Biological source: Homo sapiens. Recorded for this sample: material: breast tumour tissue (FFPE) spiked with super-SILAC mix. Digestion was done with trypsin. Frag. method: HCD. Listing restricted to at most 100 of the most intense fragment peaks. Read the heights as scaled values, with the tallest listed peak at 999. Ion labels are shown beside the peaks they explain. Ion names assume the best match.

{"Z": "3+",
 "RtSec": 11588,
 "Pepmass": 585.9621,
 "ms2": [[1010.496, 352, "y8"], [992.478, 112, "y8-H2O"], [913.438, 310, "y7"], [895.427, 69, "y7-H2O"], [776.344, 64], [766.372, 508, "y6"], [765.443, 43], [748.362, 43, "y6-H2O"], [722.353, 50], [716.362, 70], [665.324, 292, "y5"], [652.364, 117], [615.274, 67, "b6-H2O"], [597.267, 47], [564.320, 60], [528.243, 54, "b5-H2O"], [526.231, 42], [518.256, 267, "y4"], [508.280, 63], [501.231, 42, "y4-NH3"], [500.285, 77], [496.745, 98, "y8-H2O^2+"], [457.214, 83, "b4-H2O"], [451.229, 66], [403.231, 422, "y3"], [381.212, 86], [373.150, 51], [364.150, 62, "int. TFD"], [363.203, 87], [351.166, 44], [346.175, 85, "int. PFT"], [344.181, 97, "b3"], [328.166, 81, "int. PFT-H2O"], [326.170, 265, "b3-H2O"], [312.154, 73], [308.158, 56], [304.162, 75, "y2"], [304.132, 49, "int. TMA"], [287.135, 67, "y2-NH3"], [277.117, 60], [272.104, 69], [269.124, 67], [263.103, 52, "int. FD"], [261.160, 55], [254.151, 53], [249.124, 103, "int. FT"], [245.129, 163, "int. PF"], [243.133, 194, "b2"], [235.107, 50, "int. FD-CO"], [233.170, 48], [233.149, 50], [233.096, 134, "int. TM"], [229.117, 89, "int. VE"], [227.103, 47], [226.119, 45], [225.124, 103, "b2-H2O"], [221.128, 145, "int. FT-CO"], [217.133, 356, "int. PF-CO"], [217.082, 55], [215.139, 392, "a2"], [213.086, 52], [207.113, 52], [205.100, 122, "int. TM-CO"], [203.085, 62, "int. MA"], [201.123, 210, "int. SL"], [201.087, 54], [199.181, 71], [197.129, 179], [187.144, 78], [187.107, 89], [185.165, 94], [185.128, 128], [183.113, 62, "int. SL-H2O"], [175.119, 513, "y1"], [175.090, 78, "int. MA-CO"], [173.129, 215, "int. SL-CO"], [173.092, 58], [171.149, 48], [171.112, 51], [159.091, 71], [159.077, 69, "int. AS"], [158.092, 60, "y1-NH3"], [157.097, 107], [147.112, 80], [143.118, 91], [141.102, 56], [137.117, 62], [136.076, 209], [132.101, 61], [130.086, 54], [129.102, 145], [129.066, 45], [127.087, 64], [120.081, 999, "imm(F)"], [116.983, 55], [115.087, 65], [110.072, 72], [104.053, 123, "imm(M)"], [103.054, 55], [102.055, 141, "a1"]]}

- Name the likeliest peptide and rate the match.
  ELTMASLPFTFDVER (confidence 0.99)

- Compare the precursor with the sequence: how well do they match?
  Calculation gives m/z 585.9589, hence an error of +5.4 ppm.

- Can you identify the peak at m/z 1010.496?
  m/z 1010.496 is due to y8, that is, the last 8 residues (PFTFDVER), charge 1+.